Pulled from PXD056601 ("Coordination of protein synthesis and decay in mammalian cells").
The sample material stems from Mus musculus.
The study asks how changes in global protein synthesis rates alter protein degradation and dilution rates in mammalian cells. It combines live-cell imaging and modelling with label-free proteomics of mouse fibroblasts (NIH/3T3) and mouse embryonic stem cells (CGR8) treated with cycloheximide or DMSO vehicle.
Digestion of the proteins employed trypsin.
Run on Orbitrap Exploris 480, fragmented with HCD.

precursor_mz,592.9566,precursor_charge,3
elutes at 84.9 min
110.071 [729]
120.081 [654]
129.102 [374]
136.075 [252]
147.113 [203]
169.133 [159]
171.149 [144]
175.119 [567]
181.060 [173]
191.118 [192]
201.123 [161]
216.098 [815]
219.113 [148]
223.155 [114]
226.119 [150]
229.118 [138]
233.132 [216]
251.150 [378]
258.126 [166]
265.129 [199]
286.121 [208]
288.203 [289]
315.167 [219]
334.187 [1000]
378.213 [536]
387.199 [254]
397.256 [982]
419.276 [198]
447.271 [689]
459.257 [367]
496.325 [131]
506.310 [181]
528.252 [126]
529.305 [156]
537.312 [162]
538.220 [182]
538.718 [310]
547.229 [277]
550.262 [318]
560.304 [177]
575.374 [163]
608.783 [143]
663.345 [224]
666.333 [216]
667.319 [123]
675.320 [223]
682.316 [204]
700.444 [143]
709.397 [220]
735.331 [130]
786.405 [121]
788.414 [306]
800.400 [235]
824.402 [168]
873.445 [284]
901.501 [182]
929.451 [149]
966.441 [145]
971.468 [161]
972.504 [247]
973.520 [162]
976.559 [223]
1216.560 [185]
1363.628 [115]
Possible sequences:
1. SQVVFSAEEHIYPDR, probability 99%
Molecular formula: C79H117N21O26
Precursor mass error: +0.1 ppm
Backbone bonds with an ion: 10 of 14
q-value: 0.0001
Order taken from the database: S1-Q2, S6-E8, P13-D14
What each peak is: {"y1": 175.119, "y3": 387.199, "y4": 550.262, "y5": 663.345, "y6": 800.400, "y7": 929.451, "y10": 1216.560, "y10 2+": 608.783, "y11": 1363.628, "y11 2+": 682.316, "b2": 216.098, "b3": 315.167, "imm. H": 110.071, "imm. F": 120.081, "imm. Y": 136.075}